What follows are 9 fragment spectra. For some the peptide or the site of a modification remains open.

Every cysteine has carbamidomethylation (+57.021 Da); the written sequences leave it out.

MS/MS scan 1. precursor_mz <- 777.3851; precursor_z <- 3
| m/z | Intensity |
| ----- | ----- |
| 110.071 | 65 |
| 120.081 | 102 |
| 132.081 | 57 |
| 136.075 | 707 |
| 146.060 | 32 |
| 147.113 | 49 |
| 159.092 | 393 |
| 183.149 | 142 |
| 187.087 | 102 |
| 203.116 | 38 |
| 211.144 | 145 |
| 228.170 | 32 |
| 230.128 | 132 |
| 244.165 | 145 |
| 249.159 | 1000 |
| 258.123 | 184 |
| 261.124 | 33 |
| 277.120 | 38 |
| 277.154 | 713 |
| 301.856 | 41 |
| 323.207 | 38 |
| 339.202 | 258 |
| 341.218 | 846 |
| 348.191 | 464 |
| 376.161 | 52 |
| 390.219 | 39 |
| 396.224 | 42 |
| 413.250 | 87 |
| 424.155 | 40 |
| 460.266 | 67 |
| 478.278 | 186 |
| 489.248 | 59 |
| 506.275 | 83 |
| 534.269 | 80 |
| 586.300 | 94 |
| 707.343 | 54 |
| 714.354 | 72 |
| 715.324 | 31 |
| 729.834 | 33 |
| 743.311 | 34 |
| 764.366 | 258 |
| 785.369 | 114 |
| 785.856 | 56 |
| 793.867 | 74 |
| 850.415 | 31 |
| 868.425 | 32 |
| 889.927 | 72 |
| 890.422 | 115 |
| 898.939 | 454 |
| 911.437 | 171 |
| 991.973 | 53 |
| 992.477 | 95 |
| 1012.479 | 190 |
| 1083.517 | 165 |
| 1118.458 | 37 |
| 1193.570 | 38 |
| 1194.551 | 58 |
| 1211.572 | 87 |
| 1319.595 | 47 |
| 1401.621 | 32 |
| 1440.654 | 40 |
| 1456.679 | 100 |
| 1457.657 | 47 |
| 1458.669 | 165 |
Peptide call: unassigned

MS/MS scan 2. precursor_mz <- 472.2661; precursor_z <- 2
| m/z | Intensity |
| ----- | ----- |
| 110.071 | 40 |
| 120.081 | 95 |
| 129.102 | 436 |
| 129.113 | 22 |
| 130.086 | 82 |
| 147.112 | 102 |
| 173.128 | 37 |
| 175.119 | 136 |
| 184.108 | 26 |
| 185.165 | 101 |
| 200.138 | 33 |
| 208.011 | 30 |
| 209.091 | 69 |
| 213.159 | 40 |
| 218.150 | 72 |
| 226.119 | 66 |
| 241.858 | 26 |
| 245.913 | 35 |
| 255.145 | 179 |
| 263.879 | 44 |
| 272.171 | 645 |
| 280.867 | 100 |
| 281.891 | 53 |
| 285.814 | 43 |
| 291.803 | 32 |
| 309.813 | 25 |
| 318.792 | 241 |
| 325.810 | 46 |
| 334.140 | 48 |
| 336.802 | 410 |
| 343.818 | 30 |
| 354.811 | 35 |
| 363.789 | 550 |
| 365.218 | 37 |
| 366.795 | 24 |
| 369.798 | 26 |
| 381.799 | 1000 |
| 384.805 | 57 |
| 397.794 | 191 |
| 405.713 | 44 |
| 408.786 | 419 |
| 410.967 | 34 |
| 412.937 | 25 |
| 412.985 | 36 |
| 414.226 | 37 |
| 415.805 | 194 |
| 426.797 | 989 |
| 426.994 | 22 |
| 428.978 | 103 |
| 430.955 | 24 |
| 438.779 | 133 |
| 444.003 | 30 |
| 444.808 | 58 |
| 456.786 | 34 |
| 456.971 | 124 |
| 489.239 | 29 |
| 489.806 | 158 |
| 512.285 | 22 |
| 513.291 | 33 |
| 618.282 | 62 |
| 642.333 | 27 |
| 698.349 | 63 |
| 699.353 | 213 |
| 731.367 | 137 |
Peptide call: VIIEQADR, 45%
What each peak is: 731.367 y6+, 175.119 y1+, 185.165 a2+, 618.282 y5+, 213.159 b2+, 489.239 y4+, 129.113 imm. R

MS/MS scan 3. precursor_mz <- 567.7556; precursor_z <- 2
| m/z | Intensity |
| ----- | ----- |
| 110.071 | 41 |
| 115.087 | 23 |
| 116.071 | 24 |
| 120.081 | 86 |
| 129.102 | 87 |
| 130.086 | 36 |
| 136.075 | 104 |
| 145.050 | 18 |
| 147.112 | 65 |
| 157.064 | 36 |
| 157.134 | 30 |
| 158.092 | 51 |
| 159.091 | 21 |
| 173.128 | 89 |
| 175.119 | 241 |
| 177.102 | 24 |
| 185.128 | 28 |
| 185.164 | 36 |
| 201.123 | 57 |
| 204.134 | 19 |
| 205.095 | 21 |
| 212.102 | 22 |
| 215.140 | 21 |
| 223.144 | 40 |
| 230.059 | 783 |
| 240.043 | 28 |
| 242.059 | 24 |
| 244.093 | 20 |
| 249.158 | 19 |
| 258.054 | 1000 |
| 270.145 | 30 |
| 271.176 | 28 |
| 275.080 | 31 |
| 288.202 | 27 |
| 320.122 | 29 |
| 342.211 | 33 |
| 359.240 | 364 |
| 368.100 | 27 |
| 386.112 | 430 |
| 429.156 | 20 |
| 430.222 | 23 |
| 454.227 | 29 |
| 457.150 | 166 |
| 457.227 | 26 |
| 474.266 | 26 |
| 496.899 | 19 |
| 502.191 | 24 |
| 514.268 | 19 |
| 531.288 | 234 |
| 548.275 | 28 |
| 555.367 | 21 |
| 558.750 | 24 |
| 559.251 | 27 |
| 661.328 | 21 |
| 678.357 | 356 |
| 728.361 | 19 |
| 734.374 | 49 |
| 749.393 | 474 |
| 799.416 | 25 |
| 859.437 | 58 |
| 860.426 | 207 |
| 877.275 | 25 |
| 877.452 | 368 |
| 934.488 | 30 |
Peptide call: unknown

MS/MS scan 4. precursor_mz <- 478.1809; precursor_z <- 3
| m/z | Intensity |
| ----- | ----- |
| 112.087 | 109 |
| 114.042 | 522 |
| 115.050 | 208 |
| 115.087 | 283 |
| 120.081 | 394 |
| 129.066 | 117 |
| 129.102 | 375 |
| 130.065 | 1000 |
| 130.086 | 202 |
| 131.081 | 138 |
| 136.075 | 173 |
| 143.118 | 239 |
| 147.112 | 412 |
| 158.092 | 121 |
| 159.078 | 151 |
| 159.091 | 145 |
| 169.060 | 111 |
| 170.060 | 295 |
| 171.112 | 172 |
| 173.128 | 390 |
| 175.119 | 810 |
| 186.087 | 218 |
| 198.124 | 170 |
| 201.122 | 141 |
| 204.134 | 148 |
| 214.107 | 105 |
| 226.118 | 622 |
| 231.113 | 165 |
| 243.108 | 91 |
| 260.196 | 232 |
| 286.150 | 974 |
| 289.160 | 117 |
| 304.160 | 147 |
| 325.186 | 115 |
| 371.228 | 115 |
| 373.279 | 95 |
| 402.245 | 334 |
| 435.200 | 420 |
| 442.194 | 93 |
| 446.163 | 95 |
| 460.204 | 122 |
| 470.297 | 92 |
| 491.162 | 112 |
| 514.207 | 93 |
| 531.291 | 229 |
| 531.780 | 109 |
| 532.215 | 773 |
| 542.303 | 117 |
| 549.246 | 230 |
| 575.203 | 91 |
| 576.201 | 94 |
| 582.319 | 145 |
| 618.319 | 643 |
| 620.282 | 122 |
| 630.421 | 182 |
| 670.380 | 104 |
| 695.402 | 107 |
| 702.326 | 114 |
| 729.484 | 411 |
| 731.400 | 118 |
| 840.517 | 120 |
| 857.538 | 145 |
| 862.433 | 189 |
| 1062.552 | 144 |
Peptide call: no peptide assigned

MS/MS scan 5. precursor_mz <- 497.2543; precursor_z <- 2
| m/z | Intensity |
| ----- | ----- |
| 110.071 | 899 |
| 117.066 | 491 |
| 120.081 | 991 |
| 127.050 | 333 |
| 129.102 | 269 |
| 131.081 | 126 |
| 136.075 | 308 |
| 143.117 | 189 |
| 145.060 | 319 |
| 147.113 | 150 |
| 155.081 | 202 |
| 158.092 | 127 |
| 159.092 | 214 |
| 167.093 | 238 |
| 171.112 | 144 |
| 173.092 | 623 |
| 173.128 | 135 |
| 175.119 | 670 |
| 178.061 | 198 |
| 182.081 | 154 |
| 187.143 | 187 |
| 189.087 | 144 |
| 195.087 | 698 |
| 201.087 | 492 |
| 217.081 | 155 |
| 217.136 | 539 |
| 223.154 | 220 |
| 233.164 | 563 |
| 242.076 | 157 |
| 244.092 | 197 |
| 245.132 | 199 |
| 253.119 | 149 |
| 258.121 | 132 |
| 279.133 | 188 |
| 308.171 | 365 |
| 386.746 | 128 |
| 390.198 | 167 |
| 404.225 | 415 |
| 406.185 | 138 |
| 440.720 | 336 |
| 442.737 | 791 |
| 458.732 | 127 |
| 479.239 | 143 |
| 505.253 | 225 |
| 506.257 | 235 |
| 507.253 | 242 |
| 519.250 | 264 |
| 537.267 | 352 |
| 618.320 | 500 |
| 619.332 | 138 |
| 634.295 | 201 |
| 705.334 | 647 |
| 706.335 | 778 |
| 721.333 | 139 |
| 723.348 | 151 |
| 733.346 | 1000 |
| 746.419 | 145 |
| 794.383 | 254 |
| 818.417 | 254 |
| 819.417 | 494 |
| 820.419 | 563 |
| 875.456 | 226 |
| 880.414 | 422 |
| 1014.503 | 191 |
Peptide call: IFDVDTQR, 98%
Formula: C43H68N12O15
Calculated mass: 992.4927 Da
Share of listed intensity explained: 24%
Bond coverage: 6 of 7
What each peak is: 733.346 y6+, 120.081 imm. F, 175.119 y1+, 233.164 a2+, 618.320 y5+, 880.414 y7+, 404.225 y3+, 519.250 y4+, 158.092 y1-NH3+

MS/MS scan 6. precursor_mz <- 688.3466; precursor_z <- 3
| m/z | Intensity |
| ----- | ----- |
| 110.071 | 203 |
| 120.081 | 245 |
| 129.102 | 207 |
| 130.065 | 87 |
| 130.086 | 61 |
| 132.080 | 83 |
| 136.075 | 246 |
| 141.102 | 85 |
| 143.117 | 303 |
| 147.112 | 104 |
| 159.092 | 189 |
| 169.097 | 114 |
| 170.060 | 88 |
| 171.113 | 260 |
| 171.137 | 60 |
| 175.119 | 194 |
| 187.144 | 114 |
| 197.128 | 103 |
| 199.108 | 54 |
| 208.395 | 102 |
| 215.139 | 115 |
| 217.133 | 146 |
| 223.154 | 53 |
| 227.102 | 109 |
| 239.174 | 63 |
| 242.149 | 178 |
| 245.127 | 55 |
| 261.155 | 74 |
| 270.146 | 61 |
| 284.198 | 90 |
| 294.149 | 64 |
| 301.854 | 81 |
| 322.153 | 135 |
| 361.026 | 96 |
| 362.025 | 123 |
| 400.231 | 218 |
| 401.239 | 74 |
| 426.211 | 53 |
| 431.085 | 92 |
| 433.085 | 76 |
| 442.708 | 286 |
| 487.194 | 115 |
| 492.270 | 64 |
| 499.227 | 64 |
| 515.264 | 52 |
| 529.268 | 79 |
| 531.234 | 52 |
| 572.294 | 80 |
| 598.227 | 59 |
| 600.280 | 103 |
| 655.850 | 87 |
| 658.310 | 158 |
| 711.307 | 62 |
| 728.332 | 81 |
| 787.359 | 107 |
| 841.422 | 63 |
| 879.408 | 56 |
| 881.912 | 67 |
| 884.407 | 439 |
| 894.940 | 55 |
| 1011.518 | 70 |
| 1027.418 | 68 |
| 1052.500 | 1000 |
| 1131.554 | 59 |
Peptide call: GLLQTTM(ox)HIPAPEEEGPAR, 99%
Formula: C88H143N25O30S
Calculated mass: 2062.0153 Da
Share of listed intensity explained: 50%
Bond coverage: 9 of 18
What each peak is: 1052.500 y10+, 884.407 y8+, 143.117 a2+, 442.708 y8++, 171.113 b2+, 400.231 y4+, 110.071 imm. H, 175.119 y1+, 242.149 int. LQ, 658.310 y6+, 487.194 int. TTM(ox)H, 169.097 int. PA, 227.102 int. PE, 787.359 y7+, 284.198 b3+, 141.102 int. PA-CO, 529.268 y5+, 1011.518 b9+, 881.912 y16-NH3++, 199.108 int. PE-CO

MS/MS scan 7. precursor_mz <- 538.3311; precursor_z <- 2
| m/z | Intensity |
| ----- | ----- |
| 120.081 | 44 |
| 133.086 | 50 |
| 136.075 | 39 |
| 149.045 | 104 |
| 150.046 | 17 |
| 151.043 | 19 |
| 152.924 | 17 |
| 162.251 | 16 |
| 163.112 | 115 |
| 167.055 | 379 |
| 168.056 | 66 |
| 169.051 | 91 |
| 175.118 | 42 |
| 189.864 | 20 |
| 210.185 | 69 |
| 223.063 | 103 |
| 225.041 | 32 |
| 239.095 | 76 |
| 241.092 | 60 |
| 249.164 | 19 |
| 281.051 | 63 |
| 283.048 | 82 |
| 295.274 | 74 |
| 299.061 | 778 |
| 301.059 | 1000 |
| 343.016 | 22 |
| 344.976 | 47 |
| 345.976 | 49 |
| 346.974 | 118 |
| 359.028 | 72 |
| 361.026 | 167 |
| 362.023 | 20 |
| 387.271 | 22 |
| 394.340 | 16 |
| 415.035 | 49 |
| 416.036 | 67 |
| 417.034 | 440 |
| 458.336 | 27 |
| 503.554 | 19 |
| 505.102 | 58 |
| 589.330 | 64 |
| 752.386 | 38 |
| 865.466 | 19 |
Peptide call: no reliable match

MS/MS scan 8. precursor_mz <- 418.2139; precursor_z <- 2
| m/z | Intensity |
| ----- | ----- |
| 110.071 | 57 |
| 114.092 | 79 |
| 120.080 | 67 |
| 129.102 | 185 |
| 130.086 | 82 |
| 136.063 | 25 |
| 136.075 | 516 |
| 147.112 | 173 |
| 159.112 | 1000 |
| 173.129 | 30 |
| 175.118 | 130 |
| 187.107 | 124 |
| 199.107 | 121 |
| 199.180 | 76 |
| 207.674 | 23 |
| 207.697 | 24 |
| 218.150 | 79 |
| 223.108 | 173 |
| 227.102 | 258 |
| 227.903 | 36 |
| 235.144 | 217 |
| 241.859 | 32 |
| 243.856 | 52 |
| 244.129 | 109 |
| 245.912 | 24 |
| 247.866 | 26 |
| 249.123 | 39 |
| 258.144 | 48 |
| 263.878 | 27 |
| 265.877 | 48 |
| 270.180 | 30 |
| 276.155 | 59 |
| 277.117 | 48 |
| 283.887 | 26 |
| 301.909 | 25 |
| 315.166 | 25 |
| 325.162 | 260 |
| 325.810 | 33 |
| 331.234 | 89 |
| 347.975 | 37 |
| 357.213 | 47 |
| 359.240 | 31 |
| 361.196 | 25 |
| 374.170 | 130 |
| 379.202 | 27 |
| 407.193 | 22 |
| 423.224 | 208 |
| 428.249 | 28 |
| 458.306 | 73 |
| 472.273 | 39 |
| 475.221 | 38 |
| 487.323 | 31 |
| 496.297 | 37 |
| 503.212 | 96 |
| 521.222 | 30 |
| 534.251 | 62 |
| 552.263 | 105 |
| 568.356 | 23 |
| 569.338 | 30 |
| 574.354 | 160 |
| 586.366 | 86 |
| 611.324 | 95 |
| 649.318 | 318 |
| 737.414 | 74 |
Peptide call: SVPEFEK, 85%
Formula: C38H58N8O13
Calculated mass: 834.4123 Da
Share of listed intensity explained: 46%
Bond coverage: 5 of 6
What each peak is: 159.112 a2+, 649.318 y5+, 325.162 y5++, 423.224 y3+, 129.102 y1-H2O+, 147.112 y1+, 374.170 int. PEF, 187.107 b2+, 552.263 y4+, 503.212 int. PEFE, 130.086 y1-NH3+, 120.080 imm. F, 534.251 y4-H2O+, 276.155 y2+, 258.144 y2-H2O+

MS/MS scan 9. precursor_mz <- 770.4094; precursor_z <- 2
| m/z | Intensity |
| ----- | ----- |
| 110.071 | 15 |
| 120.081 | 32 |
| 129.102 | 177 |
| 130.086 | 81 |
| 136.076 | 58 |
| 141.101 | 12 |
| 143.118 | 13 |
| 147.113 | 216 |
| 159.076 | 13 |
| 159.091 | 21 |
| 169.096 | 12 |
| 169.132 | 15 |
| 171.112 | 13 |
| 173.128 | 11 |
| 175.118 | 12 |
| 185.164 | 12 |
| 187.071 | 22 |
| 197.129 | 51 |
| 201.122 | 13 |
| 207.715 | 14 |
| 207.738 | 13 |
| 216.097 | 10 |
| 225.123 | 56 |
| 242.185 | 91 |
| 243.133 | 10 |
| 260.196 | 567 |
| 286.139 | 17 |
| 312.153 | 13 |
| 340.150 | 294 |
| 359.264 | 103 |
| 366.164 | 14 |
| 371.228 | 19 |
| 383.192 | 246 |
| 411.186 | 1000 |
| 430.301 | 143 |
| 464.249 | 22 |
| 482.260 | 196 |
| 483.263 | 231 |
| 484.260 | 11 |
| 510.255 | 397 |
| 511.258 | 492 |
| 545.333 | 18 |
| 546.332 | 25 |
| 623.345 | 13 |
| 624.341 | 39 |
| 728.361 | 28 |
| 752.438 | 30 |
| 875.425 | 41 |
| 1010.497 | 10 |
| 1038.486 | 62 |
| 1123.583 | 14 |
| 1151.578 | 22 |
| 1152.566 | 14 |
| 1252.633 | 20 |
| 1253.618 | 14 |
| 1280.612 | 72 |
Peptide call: RALEEEFYLELK, 90%
Formula: C71H110N16O22
Calculated mass: 1538.7981 Da
Share of listed intensity explained: 29%
Bond coverage: 6 of 11
What each peak is: 260.196 y2+, 147.113 y1+, 129.102 y1-H2O+, 242.185 y2-H2O+, 130.086 y1-NH3+, 1280.612 b10+, 1038.486 b8+, 136.076 imm. Y, 875.425 b7+, 120.081 imm. F, 728.361 b6+, 1151.578 b9+, 371.228 y3-H2O+, 1123.583 a9+, 1010.497 a8+

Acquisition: Digestion: trypsin. Instrument used: Q Exactive. Fragmentation used: HCD.